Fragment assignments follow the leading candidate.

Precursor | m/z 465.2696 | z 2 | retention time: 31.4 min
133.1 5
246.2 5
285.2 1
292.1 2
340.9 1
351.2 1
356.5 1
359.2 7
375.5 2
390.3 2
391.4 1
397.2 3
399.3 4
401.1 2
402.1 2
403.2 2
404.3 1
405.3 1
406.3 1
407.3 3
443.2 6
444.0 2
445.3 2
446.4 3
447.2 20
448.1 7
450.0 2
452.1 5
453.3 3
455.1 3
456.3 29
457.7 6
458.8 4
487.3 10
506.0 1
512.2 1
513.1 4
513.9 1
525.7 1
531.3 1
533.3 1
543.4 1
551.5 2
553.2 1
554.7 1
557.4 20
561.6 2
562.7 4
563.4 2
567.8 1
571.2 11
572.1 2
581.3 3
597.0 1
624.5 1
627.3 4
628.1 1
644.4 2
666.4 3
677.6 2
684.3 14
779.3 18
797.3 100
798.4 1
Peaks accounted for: y1 +N = 133.1; y2 +I = 246.2; y3 +L = 359.2; y4 +Q = 487.3; b4 = 443.2; b5 +Q = 571.2; b6 +L = 684.3; b7 +I = 797.3; b6-H2O = 666.4; p-H2O²⁺ = 456.3; b4 M+1 = 444.0; b5 M+1 = 572.1; b7 M+1 = 798.4
Top hit: EITVQLIN
Match confidence: probable
Competing matches: none
PTMs: none
Formula: C41H72N10O14
Cleavages seen: 4 of 7
Measured neutral mass: 928.525 Da

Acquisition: Biological source: Arabidopsis thaliana. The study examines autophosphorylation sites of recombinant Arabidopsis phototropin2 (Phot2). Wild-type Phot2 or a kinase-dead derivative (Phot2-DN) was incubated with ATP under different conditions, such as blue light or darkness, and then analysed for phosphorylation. The digestion used trypsin. Acquisition: CID on LTQ Orbitrap. Low-resolution MS/MS; allow 0.5 m/z on fragment masses.